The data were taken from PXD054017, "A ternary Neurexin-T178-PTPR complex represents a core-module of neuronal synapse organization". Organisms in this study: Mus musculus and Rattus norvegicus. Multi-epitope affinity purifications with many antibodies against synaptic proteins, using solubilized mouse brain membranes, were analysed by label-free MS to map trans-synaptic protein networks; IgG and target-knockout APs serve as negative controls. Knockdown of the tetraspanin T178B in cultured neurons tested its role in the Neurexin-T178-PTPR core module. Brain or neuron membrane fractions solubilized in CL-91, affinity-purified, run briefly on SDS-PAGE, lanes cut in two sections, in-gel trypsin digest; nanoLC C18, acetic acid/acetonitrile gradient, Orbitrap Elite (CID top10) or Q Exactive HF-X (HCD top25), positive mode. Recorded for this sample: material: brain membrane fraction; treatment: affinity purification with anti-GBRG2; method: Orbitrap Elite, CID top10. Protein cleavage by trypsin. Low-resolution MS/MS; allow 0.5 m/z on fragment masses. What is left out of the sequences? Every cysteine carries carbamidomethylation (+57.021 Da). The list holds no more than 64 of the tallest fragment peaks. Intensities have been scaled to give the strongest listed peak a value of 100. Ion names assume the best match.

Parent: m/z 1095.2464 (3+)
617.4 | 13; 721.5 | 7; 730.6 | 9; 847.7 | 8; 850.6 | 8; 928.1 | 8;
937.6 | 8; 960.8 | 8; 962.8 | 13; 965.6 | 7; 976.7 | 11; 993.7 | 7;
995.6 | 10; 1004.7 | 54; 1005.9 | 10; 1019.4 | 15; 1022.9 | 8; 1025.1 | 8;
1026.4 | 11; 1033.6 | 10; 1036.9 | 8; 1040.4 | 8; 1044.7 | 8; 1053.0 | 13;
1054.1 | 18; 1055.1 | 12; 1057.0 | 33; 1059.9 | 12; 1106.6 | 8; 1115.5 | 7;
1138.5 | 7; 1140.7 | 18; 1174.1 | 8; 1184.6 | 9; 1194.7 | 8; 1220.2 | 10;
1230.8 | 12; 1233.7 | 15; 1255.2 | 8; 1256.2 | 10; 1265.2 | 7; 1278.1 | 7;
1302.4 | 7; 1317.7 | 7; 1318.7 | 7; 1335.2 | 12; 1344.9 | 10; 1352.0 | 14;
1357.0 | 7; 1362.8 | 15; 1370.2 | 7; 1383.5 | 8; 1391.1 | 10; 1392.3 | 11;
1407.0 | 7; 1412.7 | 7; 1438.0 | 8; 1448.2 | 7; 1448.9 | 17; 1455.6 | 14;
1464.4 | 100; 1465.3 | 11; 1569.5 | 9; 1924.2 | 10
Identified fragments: 721.5 y6, 850.6 y7 +E, 1004.7 y9 +PG, 1233.7 y11 +TQ, 617.4 y11++, 1362.8 y12 +E, 995.6 y17++, 1053.0 y18++ +D, 1174.1 y20++ +IE, 1230.8 y21++ +L, 1352.0 y23++ +LE, 1464.4 y25++ +PQ, 976.7 y25+++, 1019.4 y26+++ +K, 1057.0 y27+++ +I, 937.6 b8, 1026.4 b17++, 1140.7 b19++ +TQ, 1317.7 b23++, 1448.9 b25++ +YV, 1569.5 b27++ +IQ, 1344.9 y12-H2O, 1455.6 y25-H2O++, 1033.6 b9-NH3
Best candidate: DIKPQLELIEDEEKLKETQPGEAYVIQK, 99%
Mods: none | Elemental formula: C146H239N35O50 | Theoretical neutral mass: 3282.7235 Da | Precursor error: -1.9 ppm | Matched intensity: 55% | Bond coverage: 16 of 27 | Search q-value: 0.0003 | Protein match: Microtubule-associated protein 1B (Map1b, P14873) | Position in protein: 850-877 | Taxon: Mus musculus | Measured neutral mass: 3282.717 Da | Order taken from the database: P4-Q5, L6-E7, I9-E10, E12-K16, T18-Q19, P20-G21, Y24-V25, I26-Q27